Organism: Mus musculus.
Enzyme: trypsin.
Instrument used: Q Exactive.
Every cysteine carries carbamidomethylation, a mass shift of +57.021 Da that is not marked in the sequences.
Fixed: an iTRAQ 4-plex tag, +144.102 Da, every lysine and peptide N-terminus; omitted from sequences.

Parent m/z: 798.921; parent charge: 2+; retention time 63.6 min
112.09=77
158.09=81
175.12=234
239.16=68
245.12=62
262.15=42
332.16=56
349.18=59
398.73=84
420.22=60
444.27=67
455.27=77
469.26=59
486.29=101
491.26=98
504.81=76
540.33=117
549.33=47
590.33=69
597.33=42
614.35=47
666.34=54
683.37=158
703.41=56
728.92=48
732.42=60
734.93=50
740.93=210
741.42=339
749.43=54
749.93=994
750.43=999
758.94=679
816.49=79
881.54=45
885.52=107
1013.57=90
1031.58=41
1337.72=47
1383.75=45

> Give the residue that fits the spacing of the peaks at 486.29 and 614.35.
Gap: 128.06 | Match: glutamine (Q) | Residue mass: 128.06

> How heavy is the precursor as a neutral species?
The neutral mass is 1595.827 Da, from (m/z − 1.00728) × 2.

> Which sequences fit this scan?
GQRQS[+79.9663]IIVAASSR - 0.99

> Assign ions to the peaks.
immonium R-NH3 = 112.09, y1-NH3 = 158.09, y1 = 175.12, y2-NH3 = 245.12, y2 = 262.15, y3-NH3 = 332.16, y3 = 349.18, b6-H3PO4 2+ = 398.73, y4 = 420.22, b7-H3PO4 2+ = 455.27, b3-NH3 = 469.26, b3 = 486.29, y5 = 491.26, b8-H3PO4 2+ = 504.81, b9-H3PO4 2+ = 540.33, y6 = 590.33, b4-NH3 = 597.33, b4 = 614.35, b5-H3PO4 = 683.37, y7 = 703.41, p-H3PO4 2+ = 749.93, p-H3PO4 2+ isotope = 750.43, y8 = 816.49, y9-H3PO4 = 885.52, y10-H3PO4 = 1013.57

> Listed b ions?
b3 and b4.

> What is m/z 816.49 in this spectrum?
Assignment for m/z 816.49: y8, i.e. the last 8 residues (IIVAASSR), charge 1+.

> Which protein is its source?
FERM, ARHGEF and pleckstrin domain-containing protein 1 (Farp1, F8VPU2), residues 832 to 844.